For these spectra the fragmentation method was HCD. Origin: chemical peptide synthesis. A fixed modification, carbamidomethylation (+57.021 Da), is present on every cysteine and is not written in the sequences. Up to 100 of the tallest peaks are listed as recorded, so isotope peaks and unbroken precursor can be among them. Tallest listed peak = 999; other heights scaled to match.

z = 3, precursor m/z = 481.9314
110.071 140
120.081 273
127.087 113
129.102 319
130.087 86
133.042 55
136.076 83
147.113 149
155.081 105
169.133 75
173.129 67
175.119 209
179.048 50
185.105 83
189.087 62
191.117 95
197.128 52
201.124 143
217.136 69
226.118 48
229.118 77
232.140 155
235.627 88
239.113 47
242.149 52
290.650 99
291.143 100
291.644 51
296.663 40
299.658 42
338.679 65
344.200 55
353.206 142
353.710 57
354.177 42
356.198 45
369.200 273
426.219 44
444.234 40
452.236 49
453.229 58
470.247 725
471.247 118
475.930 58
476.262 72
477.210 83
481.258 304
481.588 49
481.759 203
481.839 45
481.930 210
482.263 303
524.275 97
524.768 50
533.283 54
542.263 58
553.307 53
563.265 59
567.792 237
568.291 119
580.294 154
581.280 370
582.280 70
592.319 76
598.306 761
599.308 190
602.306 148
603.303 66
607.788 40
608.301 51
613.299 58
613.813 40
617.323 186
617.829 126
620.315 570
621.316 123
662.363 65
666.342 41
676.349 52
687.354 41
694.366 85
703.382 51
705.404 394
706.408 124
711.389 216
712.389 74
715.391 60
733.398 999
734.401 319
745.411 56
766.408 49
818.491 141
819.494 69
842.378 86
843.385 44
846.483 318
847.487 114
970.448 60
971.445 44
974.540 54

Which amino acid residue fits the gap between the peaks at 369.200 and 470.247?
The residue matching the gap of 101.047 is threonine (T), residue mass 101.048.

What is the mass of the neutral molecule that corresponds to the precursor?
Computed: 1442.772 Da. Method: (m/z − 1.00728) × 3.

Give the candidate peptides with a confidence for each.
AFRSASLLQTHGR
Probability correct: 0.99

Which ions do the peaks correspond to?
110.071 = imm H, 120.081 = imm F, 173.129 = internal-SL-CO, 175.119 = y1, 185.105 = y3++, 191.117 = a2, 201.124 = internal-SL, 232.140 = y2, 235.627 = y4++, 239.113 = internal-TH, 242.149 = internal-LQ, 290.650 = y5-H2O++, 291.143 = y5-NH3++, 291.644 = y5-NH3++ isotope, 299.658 = y5++, 356.198 = y6++, 369.200 = y3, 444.234 = b4-H2O, 452.236 = y4-H2O, 470.247 = y4, 471.247 = y4 isotope, 475.930 = prec-H2O+++, 476.262 = prec-H2O+++ isotope, 481.930 = prec+++, 482.263 = prec+++ isotope, 533.283 = b5, 580.294 = y5-H2O, 581.280 = y5-NH3, 582.280 = y5-NH3 isotope, 592.319 = a6, 598.306 = y5, 599.308 = y5 isotope, 602.306 = b6-H2O, 620.315 = b6, 621.316 = b6 isotope, 694.366 = y6-NH3, 705.404 = a7, 706.408 = a7 isotope, 711.389 = y6, 712.389 = y6 isotope, 715.391 = b7-H2O, 733.398 = b7, 734.401 = b7 isotope, 818.491 = a8, 819.494 = a8 isotope, 846.483 = b8, 847.487 = b8 isotope, 974.540 = b9